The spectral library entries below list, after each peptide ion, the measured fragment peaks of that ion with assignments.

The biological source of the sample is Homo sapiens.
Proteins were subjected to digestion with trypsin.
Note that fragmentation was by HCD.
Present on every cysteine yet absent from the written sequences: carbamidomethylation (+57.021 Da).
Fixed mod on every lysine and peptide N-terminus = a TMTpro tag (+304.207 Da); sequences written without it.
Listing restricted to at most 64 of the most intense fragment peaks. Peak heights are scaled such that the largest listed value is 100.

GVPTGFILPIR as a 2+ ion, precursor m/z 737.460
110.071	3	?
120.081	19	immonium F
136.075	5	?
145.977	3	?
146.312	4	?
146.423	4	?
146.534	5	?
146.646	4	?
175.119	32	y1
183.149	12	?
211.144	7	?
230.171	9	?
256.129	4	int. PTG
271.177	4	y2-17
305.215	5	cleaved tag
349.712	4	?
362.237	35	b1
368.229	25	y3-17
375.202	8	?
385.256	22	y3
403.198	15	int. PTGF
433.310	22	a2
461.305	39	b2
481.313	6	y4-17
488.287	6	?
498.339	7	y4
516.280	15	int. PTGFI
601.371	5	?
611.422	3	y5
629.364	10	int. PTGFIL
659.404	4	b4
715.447	3	?
716.427	17	b5
815.515	8	y7
835.500	7	a6
863.494	28	b6
916.562	4	y8
976.578	15	b7
996.593	4	y9-17
1013.612	61	y9
1089.661	11	b8
1112.681	6	y10
1169.702	6	?
1226.723	4	?
1241.737	5	?
1244.746	13	?
1269.752	3	?
1272.764	4	?
1274.766	5	?
1295.750	9	?
1296.751	10	?
1299.762	10	?
1300.764	12	?
1301.765	13	?
1311.776	19	?
1312.774	59	?
1313.773	79	?
1316.783	80	?
1317.786	95	?
1318.790	100	?
1341.773	4	?
1343.771	4	?
1344.778	6	?
1345.783	6	?
Estimated probability: 0.99

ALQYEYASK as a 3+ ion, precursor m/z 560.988
119.049	4	?
136.075	100	immonium Y
207.113	5	int. YA-28
230.171	3	?
233.181	2	?
235.107	2	int. YA
242.150	1	int. LQ
245.172	1	?
247.107	5	?
253.686	1	?
265.118	5	int. YE-28
275.102	2	int. YE-18
276.087	1	?
293.113	8	int. YE
305.215	3	cleaved tag
309.201	5	?
348.258	2	a1
376.253	19	b1
388.287	1	?
390.733	1	?
451.321	13	y1
461.342	2	a2
489.337	27	b2
506.363	6	?
520.343	1	y2-18
537.350	1	?
538.353	34	y2
589.400	5	a3
591.378	2	y3-18
609.390	18	y3
616.393	2	?
617.395	55	b3
735.436	1	?
752.461	3	a4
754.442	1	y4-18
763.432	1	b4-17
772.453	8	y4
780.458	14	b4
881.508	3	a5
892.473	1	b5-17
901.494	1	y5
909.500	21	b5
Estimated probability: 0.99